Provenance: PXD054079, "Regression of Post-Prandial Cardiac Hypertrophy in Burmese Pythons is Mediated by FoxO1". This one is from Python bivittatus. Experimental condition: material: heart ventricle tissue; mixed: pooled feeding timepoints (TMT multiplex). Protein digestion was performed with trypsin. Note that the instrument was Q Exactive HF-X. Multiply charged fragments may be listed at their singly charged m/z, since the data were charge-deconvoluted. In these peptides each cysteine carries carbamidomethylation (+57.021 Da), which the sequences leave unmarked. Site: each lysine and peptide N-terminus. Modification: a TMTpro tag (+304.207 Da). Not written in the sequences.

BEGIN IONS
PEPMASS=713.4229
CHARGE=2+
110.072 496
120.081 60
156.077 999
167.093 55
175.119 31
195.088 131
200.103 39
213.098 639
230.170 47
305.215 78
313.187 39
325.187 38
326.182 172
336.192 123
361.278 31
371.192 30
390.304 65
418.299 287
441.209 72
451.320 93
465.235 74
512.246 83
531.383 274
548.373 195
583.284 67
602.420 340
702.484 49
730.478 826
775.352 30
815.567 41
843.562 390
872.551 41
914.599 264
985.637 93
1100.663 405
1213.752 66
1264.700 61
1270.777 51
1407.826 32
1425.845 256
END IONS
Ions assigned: 156.077 [y1], 213.098 [y2], 326.182 [y3], 441.209 [y4], 512.246 [y5], 583.284 [y6], 418.299 [b1], 531.383 [b2], 602.420 [b3], 730.478 [b4], 843.562 [b5], 914.599 [b6], 985.637 [b7], 1100.663 [b8], 1213.752 [b9], 1270.777 [b10], 195.088 [y2-H2O], 390.304 [a1], 702.484 [a4], 815.567 [a5], 1425.845 [prec], 200.103 [int(AQ)], 313.187 [int(LAQ)], 371.192 [int(IAAD)], 110.072 [immonium H], 305.215 [intact tag]
Top hit: LLAQIAADLGH (very strong)
Modified residues: only the fixed ones; Formula: C58[13C]7H109N15[15N]2O18; Monoisotopic mass: 1424.8312 Da; Precursor mass error: +0.0 ppm; Matched intensity: 87%; Cleavages seen: 10 of 10; Protein match: Large ribosomal subunit protein mL50 (MRPL50, A0A9F2NQ53); Protein positions: 96-106; Cleavage: one end was not made by the enzyme